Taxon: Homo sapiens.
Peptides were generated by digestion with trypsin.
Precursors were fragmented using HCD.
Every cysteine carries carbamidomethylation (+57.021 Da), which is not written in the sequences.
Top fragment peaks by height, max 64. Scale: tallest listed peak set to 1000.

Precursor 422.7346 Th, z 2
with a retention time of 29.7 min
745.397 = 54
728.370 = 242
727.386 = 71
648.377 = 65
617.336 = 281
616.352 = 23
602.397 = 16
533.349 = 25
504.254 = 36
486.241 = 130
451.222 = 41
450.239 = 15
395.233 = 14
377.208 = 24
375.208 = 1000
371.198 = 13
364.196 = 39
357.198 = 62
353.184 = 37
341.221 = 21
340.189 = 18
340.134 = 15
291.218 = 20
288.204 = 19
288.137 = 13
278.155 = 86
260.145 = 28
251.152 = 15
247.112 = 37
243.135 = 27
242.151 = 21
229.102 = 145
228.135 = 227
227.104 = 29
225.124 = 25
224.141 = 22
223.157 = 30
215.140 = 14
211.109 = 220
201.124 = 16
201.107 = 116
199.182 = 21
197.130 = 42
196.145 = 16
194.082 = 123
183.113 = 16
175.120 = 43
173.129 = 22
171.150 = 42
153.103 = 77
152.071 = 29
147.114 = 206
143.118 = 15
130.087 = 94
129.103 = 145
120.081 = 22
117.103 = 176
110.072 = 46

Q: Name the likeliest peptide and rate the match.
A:
#1 VQLQ(deam)PMK: 0.99

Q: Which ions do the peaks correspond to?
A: y1-H2O = 129.103, y1-NH3 = 130.087, y1 = 147.114, internal PM-CO = 201.107, b2-NH3 = 211.109, internal LQ(deam)-CO = 215.140, internal Q(deam)P = 227.104, b2 = 228.135, internal PM = 229.102, internal QL = 242.151, internal LQ(deam) = 243.135, y2-H2O = 260.145, y2 = 278.155, internal LQ(deam)P = 340.189, b3 = 341.221, y3-H2O = 357.198, y3 = 375.208, y4-H2O = 486.241, y4 = 504.254, y5 = 617.336, y6-NH3 = 728.370, y6 = 745.397

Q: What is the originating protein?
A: Serine/threonine-protein kinase PAK 6 (PAK6, Q9NQU5), residues 62 to 68.